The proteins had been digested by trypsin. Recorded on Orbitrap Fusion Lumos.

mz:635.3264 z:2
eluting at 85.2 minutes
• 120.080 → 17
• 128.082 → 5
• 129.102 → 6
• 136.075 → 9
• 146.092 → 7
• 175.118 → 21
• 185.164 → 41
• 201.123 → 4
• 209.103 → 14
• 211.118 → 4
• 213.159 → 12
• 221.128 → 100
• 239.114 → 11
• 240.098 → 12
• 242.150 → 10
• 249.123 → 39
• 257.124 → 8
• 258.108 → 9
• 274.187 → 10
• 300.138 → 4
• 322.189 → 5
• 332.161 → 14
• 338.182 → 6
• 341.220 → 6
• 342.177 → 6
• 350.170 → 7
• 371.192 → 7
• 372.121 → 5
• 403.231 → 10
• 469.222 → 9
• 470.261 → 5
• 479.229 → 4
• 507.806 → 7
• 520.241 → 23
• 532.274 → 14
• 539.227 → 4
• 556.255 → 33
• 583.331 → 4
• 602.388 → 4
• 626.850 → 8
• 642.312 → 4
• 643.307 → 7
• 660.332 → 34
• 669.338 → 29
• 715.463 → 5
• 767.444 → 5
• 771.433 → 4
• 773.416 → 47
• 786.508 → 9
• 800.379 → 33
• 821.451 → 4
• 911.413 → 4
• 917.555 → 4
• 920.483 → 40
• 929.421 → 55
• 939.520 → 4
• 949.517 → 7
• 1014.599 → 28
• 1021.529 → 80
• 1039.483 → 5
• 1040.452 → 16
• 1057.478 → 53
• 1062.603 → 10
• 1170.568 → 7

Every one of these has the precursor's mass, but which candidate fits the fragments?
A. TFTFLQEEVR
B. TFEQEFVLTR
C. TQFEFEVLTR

The peptide is TFTFLQEEVR (A). b and y ions with a match: 10 for A, 3 for B and 1 for C.

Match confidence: high
Annotation: 221.128 = a2 | 1021.529 = y8 | 773.416 = y6 | 920.483 = y7 | 249.123 = b2 | 660.332 = y5 | 175.118 = y1 | 120.080 = F immonium | 332.161 = b3-H2O | 532.274 = y4 | 240.098 = int(QE-H2O) | 242.150 = int(LQ) | 274.187 = y2 | 403.231 = y3 | 258.108 = int(QE) | 350.170 = b3 | 371.192 = int(LQE) | 643.307 = y5-NH3 | 479.229 = b4-H2O
Probable co-eluting peptide: VLQEMLSMYR, charge 2, m/z 635.32; its peaks: 213.159 = b2 | 338.182 = y2 | 341.220 = b3 | 469.222 = y3 | 470.261 = b4 | 556.255 = y4 | 669.338 = y5 | 800.379 = y6 | 929.421 = y7 | 1057.478 = y8 | 1170.568 = y9